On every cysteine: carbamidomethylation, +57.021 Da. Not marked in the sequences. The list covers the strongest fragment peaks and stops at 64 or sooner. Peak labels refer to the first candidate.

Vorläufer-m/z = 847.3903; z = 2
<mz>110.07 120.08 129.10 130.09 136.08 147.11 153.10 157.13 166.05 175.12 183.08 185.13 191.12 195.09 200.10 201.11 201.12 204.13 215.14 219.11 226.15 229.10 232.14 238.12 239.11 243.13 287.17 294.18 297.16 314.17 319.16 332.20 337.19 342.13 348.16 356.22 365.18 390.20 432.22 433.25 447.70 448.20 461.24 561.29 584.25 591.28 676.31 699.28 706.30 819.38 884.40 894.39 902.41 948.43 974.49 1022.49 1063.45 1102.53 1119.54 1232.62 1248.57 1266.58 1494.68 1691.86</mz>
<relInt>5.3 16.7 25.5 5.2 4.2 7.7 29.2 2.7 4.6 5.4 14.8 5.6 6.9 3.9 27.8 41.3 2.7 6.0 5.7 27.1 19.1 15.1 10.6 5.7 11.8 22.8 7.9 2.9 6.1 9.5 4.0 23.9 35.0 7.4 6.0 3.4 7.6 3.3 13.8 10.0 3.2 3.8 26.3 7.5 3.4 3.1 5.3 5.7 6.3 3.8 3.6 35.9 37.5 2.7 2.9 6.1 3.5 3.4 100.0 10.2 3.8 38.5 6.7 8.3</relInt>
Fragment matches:
147.11	y1
204.13	y2
319.16	y3
448.20	y4
561.29	y5
676.31	y6
902.41	y8
1266.58	y12
1494.68	y14
200.10	b2
297.16	b3
129.10	y1-H2O
130.09	y1-NH3
884.40	y8-H2O
1248.57	y12-H2O
183.08	b2-NH3
342.13	internal PED
365.18	internal PD[Dehydrated]GL
584.25	internal PEDIE
591.28	internal PD[Dehydrated]GLPE
699.28	internal PEDIED
Peptide: AQPMPD[Dehydrated]GLPEDIEDGK
Conf.: 85%
Modified residues: dehydration on D6
Theoretical neutral mass: 1692.7665 Da
Mass error: -0.3 ppm
Share of listed intensity explained: 29%
Backbone bonds with an ion: 10 of 15
Protein's organism: Spodoptera frugiperda
Residues whose order the peaks leave open: A1-Q2, P5-L8, P9-E10

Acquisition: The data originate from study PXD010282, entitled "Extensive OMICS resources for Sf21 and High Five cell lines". The study's record names Spodoptera frugiperda and Trichoplusia ni. Recorded for this sample: strain: Sf21; material: cells; extract: tryptic peptides, high pH reversed-phase prefractionated; method: MaxQuant Andromeda peak list, HCD FTMS. Proteins were cut into peptides with trypsin. Fragment m/z values are singly charged equivalents where a charge could be assigned, and as recorded otherwise.